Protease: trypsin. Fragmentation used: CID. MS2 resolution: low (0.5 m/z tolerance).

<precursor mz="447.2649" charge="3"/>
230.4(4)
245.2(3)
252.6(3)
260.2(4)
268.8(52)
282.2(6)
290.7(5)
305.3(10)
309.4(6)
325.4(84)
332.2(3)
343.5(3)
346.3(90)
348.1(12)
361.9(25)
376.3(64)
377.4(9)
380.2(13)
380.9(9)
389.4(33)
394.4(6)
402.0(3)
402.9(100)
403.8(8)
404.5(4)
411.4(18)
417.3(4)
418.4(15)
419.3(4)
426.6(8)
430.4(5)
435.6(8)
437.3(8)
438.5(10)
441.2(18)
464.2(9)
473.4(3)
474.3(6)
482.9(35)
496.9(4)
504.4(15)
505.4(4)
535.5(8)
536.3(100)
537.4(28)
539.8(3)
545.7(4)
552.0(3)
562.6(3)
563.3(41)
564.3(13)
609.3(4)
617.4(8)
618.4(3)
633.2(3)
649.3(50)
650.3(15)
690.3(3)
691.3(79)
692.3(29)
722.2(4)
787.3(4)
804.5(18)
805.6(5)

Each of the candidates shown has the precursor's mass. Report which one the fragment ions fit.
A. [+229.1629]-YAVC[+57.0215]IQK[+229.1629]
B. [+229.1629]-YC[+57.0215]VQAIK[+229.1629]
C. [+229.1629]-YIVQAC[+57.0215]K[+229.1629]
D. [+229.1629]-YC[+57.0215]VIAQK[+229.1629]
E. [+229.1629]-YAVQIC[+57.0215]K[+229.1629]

E, which is [+229.1629]-YAVQIC[+57.0215]K[+229.1629].

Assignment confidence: confident
Explained peaks: 536.3: y2, 402.9: b5 2+, 346.3: b4 2+, 325.4: y3 2+, 691.3: b4, 376.3: y1, 268.8: y2 2+, 649.3: y3, 563.3: b3, 482.9: b6 2+, 389.4: y4 2+, 692.3: b4 isotope, 537.4: y2 isotope, 804.5: b5, 650.3: y3 isotope, 564.3: b3 isotope, 377.4: y1 isotope, 464.2: b2, 805.6: b5 isotope